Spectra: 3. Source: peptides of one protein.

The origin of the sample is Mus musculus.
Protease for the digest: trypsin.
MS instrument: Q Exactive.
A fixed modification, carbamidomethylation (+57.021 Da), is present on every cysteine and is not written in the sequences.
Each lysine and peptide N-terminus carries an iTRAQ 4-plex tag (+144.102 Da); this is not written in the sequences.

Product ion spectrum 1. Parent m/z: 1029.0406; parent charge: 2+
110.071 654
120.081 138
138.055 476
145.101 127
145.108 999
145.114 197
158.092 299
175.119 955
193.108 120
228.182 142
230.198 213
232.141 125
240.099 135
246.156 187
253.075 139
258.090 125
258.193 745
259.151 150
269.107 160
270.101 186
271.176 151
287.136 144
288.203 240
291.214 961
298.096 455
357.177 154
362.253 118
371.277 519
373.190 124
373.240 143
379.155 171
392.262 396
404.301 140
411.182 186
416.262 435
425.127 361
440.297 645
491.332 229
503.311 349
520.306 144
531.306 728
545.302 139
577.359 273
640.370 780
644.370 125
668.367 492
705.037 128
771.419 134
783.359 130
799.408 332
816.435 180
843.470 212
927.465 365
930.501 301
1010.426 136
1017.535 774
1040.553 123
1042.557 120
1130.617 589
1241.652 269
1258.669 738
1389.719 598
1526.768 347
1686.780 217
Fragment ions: y1 (175.12); y2 (288.20); y3 (416.26); y4 (545.30); y5 (644.37); y7 (843.47); y8 (930.50); y9 (1017.54); y10 (1130.62); y11 (1258.67); y12 (1389.72); y13 (1526.77); b1 (258.19); b2 (371.28); b3 (531.31); b4 (668.37); b5 (799.41); b6 (927.47); b7 (1040.55); y1-NH3 (158.09); y2-NH3 (271.18); y11-NH3 (1241.65); a1 (230.20); a3 (503.31); a4 (640.37); int. HM (269.11); int. CH-CO (270.10); int. SAQ (287.14); int. CH (298.10); int. QVE (357.18); int. MQL (373.19); int. LCH (411.18); Imm-H (110.07); tag ion (145.11)
Ranked matches:
1. ILCHMQLSSAQVEQLR: confident, 99%

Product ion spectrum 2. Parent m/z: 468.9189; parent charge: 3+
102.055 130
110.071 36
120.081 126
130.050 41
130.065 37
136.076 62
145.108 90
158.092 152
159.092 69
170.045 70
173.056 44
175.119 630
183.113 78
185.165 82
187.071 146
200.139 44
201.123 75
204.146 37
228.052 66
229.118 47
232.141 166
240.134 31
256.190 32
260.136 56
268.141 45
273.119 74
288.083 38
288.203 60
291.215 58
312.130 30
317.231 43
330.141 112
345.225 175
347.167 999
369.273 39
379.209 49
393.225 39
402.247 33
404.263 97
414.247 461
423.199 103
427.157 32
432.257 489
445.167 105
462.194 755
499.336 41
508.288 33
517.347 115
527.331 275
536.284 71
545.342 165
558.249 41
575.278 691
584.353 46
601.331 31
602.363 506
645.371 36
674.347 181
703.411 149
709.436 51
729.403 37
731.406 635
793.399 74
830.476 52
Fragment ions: y1 (175.12); y3 (347.17); y4 (462.19); y5 (575.28); y6 (674.35); b1 (232.14); b2 (345.23); b3 (432.26); b4 (545.34); b5 (602.36); b6 (731.41); b7 (830.48); y1-NH3 (158.09); y2-NH3 (273.12); y3-NH3 (330.14); y4-NH3 (445.17); y5-NH3 (558.25); b3-H2O (414.25); b4-H2O (527.33); b5-H2O (584.35); a1 (204.15); a2 (317.23); a3 (404.26); a4 (517.35); a6 (703.41); int. DG (173.06); int. LS-H2O (183.11); int. GE (187.07); int. LS (201.12); int. EV (229.12); int. DGD (288.08); Imm-E (102.06); tag ion (145.11)
Ranked matches:
1. SLSLGEVLDGDR: confident, 99%

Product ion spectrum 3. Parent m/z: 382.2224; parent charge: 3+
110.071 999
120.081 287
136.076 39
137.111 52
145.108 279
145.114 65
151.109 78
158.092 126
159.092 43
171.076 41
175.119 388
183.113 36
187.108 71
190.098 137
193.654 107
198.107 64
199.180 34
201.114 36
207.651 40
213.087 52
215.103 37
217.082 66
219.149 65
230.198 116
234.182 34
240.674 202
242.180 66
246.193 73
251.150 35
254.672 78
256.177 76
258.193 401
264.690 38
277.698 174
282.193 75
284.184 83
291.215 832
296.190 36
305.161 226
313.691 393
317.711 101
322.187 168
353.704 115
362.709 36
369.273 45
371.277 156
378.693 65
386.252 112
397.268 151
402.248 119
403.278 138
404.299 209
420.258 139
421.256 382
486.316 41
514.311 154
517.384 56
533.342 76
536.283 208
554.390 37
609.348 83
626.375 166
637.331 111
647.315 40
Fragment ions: y1 (175.12); y2 (322.19); y3 (421.26); y4 (536.28); y5 (637.33); b1 (258.19); b2 (371.28); b3++ (254.67); b5++ (362.71); y1-NH3 (158.09); y2-NH3 (305.16); y6-H2O++ (378.69); b4-H2O++ (296.19); b5-H2O++ (353.70); a1 (230.20); int. DV-CO (187.11); int. DV (215.10); int. TD (217.08); int. IH (251.15); Imm-H (110.07); Imm-F (120.08); tag ion (145.11)
Ranked matches:
1. IIHTDVFR: confident, 99%

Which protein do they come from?
Transmembrane 9 superfamily member 1 (Tm9sf1, Q9DBU0).

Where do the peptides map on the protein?
SLSLGEVLDGDR (76-87), ILCHMQLSSAQVEQLR (105-120), IIHTDVFR (292-299).

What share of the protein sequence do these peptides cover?
Covered residues: 36/606 (6%).